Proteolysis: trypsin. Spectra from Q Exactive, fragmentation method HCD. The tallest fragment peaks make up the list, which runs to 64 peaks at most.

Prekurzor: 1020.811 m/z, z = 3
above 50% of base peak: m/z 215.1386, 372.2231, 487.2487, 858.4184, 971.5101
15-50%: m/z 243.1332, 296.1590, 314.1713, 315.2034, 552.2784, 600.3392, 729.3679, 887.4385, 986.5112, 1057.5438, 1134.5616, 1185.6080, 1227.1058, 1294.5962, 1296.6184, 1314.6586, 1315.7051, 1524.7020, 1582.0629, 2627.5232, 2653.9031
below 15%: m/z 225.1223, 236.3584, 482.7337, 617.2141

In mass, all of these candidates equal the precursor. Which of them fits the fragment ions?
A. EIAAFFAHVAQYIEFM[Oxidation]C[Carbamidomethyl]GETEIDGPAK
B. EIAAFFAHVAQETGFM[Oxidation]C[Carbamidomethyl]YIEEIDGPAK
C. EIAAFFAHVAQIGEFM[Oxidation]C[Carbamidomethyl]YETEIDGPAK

(B)
For the b and y ions, the match counts are 11 for A, 16 for B and 11 for C.

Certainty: 99%
Peak labels: a2 = 215.1386 | b2-H2O = 225.1223 | b2 = 243.1332 | b3-H2O = 296.1590 | b3 = 314.1713 | y3 = 315.2034 | y4 = 372.2231 | y5 = 487.2487 | y6 = 600.3392 | y7 = 729.3679 | y8 = 858.4184 | b8 = 887.4385 | y9 = 971.5101 | b9 = 986.5112 | b10 = 1057.5438 | y10 = 1134.5616 | b11 = 1185.6080 | y11 = 1294.5962 | b12-H2O = 1296.6184 | b12 = 1314.6586 | y13-CH4SO = 1524.7020